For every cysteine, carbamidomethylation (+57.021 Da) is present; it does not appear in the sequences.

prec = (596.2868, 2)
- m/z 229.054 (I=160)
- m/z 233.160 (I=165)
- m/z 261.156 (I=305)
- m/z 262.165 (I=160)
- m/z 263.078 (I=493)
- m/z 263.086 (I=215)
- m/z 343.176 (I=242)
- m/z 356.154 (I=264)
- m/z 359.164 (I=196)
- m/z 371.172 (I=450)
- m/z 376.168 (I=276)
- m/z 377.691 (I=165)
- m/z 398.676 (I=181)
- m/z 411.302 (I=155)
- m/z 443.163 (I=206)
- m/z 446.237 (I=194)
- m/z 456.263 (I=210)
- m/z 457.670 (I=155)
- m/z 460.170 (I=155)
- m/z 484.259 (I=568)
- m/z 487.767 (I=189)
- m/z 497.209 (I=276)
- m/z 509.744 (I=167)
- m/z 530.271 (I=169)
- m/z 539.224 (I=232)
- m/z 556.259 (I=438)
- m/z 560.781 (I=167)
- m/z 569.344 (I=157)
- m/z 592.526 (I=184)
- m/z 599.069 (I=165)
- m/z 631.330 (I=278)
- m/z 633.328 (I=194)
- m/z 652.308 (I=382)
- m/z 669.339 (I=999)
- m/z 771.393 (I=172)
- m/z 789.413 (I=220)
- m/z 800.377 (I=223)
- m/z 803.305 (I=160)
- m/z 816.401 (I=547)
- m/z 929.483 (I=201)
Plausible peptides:
* NAPCIIFIDE [almost certain]
Chemical formula: C53H82N12O17S
Calculated mass: 1190.5642 Da
Precursor error: -4.3 ppm
Bonds covered: 5 of 9
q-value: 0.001
Observed mass: 1190.559 Da
Ions assigned: 263.09: y2; 376.17: y3; 443.16: b4; 556.26: b5; 669.34: b6; 816.40: b7; 929.48: b8; 539.22: b5-NH3; 652.31: b6-NH3; 371.17: int PCI

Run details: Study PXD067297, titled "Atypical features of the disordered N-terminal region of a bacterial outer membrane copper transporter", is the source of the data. Material from Caulobacter vibrioides NA1000 was analysed. Recorded for this sample: strain: NA1000; medium: PYE. Digestion was done with trypsin. For these measurements the instrument was timsTOF Pro.